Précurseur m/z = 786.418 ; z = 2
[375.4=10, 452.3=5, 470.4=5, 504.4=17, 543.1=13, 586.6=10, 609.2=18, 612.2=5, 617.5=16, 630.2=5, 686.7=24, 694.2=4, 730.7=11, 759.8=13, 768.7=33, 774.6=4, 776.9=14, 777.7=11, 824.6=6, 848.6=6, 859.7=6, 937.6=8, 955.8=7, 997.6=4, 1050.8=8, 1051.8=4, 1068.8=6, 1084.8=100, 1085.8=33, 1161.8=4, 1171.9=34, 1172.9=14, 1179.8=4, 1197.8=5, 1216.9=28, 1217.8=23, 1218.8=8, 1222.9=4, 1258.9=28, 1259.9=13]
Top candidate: EALSSPQELLESLR
Confidence in the match: 99%
Competing matches: none in contention
Calculated monoisotopic mass: 1570.8203 Da
Intensity explained: 67%
Species: Selaginella moellendorffii
Measured neutral mass: 1570.821 Da
Order not fixed by the main ion series: E1-A2, P6-Q7, S12-R14
Peaks accounted for:
375.4	y3
504.4	y4
617.5	y5
730.7	y6
859.7	y7
1084.8	y9
543.1	y9^2+
1171.9	y10
586.6	y10^2+
1258.9	y11
630.2	y11^2+
686.7	y12^2+
955.8	b9
1068.8	b10
1197.8	b11
470.4	b5-18
824.6	b8-18
937.6	b9-18
1050.8	b10-18
1179.8	b11-18
1085.8	y9 13C
1172.9	y10 13C
1259.9	y11 13C

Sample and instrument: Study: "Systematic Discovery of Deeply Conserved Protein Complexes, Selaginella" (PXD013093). The sample material stems from Selaginella moellendorffii. Experimental condition: run type: fraction series; material: green tissue; extract: native protein extract, size exclusion chromatography; fraction: SEC fraction 30. The enzyme used for digestion was trypsin. What were the spectra measured on? Orbitrap Fusion Lumos. Fragments were measured at unit resolution, so match them within 0.5 m/z.